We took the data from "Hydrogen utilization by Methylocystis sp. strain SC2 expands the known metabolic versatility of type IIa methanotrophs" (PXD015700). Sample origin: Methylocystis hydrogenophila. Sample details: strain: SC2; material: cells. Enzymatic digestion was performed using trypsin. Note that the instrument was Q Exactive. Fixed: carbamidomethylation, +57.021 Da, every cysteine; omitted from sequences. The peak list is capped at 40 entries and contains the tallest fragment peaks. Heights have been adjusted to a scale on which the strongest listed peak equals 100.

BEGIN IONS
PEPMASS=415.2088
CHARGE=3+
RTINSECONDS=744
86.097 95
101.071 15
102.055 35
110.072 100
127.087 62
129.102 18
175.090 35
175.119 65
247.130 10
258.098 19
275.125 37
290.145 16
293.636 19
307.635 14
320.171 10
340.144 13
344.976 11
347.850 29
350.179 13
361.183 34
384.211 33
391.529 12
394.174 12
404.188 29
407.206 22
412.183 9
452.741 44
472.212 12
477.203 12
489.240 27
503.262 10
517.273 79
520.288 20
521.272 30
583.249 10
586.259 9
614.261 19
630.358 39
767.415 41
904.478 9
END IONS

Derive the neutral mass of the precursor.
In daltons, 1242.605, from (m/z − 1.00728) × 3.

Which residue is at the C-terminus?
R, that is, arginine.

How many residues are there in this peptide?
Residue count: 10.

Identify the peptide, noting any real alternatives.
AMHHHILNDR, very strong, 99%

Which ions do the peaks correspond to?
{"86.097": "immonium L/I", "110.072": "immonium H", "175.090": "a2", "175.119": "y1", "247.130": "int. HH-CO", "275.125": "int. HH", "290.145": "y2", "307.635": "b5++", "340.144": "b3", "347.850": "y8+++", "384.211": "y6++", "391.529": "y9+++", "404.188": "y3", "412.183": "int. HHH", "452.741": "y7++", "477.203": "b4", "517.273": "y4", "521.272": "y8++", "614.261": "b5", "630.358": "y5", "767.415": "y6", "904.478": "y7"}